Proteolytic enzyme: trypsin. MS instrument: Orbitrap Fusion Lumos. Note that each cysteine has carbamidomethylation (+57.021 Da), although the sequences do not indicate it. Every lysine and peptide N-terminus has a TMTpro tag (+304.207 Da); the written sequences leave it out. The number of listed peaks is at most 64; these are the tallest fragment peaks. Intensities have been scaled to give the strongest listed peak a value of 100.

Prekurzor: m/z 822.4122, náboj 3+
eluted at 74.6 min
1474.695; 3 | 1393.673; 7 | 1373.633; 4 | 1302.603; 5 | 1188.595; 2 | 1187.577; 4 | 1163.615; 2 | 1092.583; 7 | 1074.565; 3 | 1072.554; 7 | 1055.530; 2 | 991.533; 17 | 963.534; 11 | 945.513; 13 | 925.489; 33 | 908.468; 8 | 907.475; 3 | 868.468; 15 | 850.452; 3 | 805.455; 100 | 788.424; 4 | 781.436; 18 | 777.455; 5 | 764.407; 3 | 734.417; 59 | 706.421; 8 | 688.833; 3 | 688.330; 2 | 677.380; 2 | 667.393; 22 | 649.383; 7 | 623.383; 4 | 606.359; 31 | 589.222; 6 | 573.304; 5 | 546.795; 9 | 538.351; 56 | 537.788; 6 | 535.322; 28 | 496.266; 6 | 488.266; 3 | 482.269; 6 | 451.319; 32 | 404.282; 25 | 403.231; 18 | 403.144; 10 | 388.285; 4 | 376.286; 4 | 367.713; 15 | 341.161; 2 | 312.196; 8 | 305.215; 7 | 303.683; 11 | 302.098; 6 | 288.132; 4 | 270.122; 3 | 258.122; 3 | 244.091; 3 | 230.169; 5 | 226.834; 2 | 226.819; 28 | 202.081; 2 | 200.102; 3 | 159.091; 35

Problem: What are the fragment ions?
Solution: 451.319 = y1 | 538.351 = y2 | 667.393 = y3 | 781.436 = y4 | 868.468 = y5 | 925.489 = y6 | 1072.554 = y7 | 1187.577 = y8 | 1302.603 = y9 | 1474.695 = y11 | 404.282 = b1 | 535.322 = b2 | 606.359 = b3 | 734.417 = b4 | 805.455 = b5 | 991.533 = b6 | 1092.583 = b7 | 1163.615 = b8 | 1393.673 = b10 | 649.383 = y3-H2O | 764.407 = y4-NH3 | 850.452 = y5-H2O | 907.475 = y6-H2O | 908.468 = y6-NH3 | 1055.530 = y7-NH3 | 788.424 = b5-NH3 | 1074.565 = b7-H2O | 376.286 = a1 | 706.421 = a4 | 777.455 = a5 | 963.534 = a6 | 200.102 = int AQ | 202.081 = int SN | 244.091 = int NE | 258.122 = int AW | 270.122 = int WT-H2O | 288.132 = int WT | 302.098 = int ADD | 403.144 = int TADD | 159.091 = immonium W | 305.215 = intact tag

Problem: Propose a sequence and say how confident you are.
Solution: VMAQAWTADDFGSNESK
Probability correct: 99%

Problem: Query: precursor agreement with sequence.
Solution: Error -1.7 ppm vs. calculated m/z 822.4136.

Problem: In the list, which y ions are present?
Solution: y1, y2, y3, y4, y5, y6, y7, y8, y9 and y11.